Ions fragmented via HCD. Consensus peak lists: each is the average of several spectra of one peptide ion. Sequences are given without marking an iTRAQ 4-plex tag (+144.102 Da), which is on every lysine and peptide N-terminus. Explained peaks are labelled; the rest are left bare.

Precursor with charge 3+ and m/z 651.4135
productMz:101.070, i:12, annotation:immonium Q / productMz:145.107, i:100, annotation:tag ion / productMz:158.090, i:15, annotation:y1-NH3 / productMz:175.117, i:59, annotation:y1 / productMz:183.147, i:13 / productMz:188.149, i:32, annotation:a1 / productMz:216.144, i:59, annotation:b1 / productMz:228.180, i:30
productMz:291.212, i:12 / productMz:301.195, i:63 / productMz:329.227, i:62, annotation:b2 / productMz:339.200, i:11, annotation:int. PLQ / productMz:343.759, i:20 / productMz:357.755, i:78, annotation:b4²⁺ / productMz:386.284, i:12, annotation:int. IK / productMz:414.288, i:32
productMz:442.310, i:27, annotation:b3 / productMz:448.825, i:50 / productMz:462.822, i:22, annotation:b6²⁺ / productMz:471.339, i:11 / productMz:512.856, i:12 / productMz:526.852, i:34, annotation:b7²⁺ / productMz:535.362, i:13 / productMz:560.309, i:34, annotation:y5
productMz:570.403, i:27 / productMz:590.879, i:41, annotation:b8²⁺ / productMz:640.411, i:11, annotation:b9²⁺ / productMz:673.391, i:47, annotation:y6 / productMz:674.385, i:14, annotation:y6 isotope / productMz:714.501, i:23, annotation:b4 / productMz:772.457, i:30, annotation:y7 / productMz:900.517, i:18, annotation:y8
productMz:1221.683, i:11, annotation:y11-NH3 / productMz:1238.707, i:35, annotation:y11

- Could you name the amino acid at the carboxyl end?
  That is arginine (R).

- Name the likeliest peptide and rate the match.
  ALIKPLQQVLANSLR
Est. probability: 99%

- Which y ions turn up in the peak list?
  y1, y5, y6, y7, y8 and y11.

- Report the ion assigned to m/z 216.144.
  That's b1 at m/z 216.144, in other words the first residue (A), charge 1+.

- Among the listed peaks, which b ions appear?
  b1, b2, b3, b4, b6, b7, b8 and b9.

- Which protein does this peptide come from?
  ACT domain-containing protein ACR11 (ACR11, Q9FZ47), residues 263 to 277.